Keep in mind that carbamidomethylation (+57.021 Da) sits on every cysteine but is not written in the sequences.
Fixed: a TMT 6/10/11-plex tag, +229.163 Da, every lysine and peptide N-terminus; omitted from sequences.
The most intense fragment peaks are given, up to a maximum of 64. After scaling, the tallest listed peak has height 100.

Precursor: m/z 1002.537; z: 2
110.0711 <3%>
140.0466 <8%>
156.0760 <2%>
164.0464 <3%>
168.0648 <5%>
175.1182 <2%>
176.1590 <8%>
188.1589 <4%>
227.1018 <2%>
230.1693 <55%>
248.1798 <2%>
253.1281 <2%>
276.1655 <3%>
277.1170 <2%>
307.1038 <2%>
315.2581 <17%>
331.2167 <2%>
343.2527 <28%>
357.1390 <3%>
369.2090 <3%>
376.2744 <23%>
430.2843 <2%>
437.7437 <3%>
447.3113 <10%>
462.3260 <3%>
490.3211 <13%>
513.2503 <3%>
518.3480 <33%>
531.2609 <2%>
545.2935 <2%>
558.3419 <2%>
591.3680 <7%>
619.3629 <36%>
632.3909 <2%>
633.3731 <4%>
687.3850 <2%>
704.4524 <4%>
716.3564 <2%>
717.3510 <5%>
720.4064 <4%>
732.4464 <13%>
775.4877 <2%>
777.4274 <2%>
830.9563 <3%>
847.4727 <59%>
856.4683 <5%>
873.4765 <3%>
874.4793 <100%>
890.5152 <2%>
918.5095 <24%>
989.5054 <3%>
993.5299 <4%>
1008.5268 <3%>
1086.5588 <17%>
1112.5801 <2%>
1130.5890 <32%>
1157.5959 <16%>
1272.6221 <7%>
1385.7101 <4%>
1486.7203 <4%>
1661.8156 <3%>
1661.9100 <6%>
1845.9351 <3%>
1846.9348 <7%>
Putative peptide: IFEIDAPDPGSDAAK
Assignment confidence: 99%
Formula: C84[13C]8H144N18[15N]2O29
Calculated mass: 2003.0617 Da
Matched intensity: 85%
Backbone bonds with an ion: 14 of 14
Protein match: leucine--tRNA ligase (NEMVEDRAFT_v1g107088, A7S765)
Protein positions: 27-41
Precursor neutral mass: 2003.059 Da
Fragment assignments:
110.0711 <3%> ?
140.0466 <8%> ?
156.0760 <2%> ?
164.0464 <3%> ?
168.0648 <5%> ?
175.1182 <2%> ?
176.1590 <8%> ?
188.1589 <4%> ?
227.1018 <2%> ?
230.1693 <55%> tag ion
248.1798 <2%> ?
253.1281 <2%> ?
276.1655 <3%> ?
277.1170 <2%> FE internal
307.1038 <2%> ?
315.2581 <17%> a1
331.2167 <2%> ?
343.2527 <28%> b1
357.1390 <3%> DPGS internal
369.2090 <3%> ?
376.2744 <23%> y1
430.2843 <2%> y2-NH3
437.7437 <3%> y7 2+
447.3113 <10%> y2
462.3260 <3%> a2
490.3211 <13%> b2
513.2503 <3%> ?
518.3480 <33%> y3
531.2609 <2%> ?
545.2935 <2%> ?
558.3419 <2%> ?
591.3680 <7%> a3
619.3629 <36%> b3
632.3909 <2%> ?
633.3731 <4%> y4
687.3850 <2%> ?
704.4524 <4%> a4
716.3564 <2%> ?
717.3510 <5%> ?
720.4064 <4%> y5
732.4464 <13%> b4
775.4877 <2%> ?
777.4274 <2%> y6
830.9563 <3%> ?
847.4727 <59%> b5
856.4683 <5%> y7-H2O
873.4765 <3%> ?
874.4793 <100%> y7
890.5152 <2%> a6
918.5095 <24%> b6
989.5054 <3%> y8
993.5299 <4%> precursor-H2O 2+
1008.5268 <3%> ?
1086.5588 <17%> y9
1112.5801 <2%> b8-H2O
1130.5890 <32%> b8
1157.5959 <16%> y10
1272.6221 <7%> y11
1385.7101 <4%> y12
1486.7203 <4%> b12
1661.8156 <3%> y14
1661.9100 <6%> ?
1845.9351 <3%> ?
1846.9348 <7%> ?

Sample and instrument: The sample was prepared from Nematostella vectensis. The peptides come from proteins digested with trypsin. Mass spectrometer used: Q Exactive.